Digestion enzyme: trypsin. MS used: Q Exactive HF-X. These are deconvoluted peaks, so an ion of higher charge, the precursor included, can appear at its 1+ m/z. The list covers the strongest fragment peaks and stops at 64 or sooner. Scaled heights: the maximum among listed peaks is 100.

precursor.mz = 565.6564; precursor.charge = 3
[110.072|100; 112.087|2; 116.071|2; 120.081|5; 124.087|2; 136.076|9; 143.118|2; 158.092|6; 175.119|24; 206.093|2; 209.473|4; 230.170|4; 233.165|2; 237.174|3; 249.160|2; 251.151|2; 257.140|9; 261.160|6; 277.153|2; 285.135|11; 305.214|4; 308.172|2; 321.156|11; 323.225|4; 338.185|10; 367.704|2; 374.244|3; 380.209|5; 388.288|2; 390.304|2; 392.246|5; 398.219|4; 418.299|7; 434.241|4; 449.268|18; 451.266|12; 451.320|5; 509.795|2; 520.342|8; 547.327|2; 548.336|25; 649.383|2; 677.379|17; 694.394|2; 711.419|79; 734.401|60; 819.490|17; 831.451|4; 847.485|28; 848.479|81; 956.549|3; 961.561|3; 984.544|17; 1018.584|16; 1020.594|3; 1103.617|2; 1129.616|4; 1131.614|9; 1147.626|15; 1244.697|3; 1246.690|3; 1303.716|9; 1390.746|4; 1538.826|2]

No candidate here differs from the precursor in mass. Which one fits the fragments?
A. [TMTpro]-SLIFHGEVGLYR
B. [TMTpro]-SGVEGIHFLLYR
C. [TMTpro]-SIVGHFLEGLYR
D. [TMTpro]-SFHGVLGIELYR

B fits best. Looking at matched b and y ions, we get 6 for A, 20 for B, 6 for C and 6 for D.

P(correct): 0.99
Matched peaks: 110.072 is immonium H, 112.087 is immonium R-NH3, 120.081 is immonium F, 136.076 is immonium Y, 158.092 is y1-NH3, 175.119 is y1, 233.165 is FL-CO internal, 249.160 is LY-CO internal, 251.151 is IH internal, 257.140 is HF-CO internal, 261.160 is FL internal, 277.153 is LY internal, 285.135 is HF internal, 305.214 is tag ion, 308.172 is GIH internal, 321.156 is y2-NH3, 338.185 is y2, 374.244 is FLL internal, 392.246 is b1, 398.219 is IHF internal, 434.241 is y3-NH3, 449.268 is b2, 451.266 is y3, 509.795 is y8²⁺, 520.342 is a3, 547.327 is y4-NH3, 548.336 is b3, 649.383 is a4, 677.379 is b4, 694.394 is y5-NH3, 711.419 is y5, 734.401 is b5, 819.490 is a6, 831.451 is y6-NH3, 847.485 is b6, 848.479 is y6, 956.549 is a7, 961.561 is y7, 984.544 is b7, 1018.584 is y8, 1103.617 is a8, 1129.616 is y9-H2O, 1131.614 is b8, 1147.626 is y9, 1244.697 is b9, 1246.690 is y10, 1303.716 is y11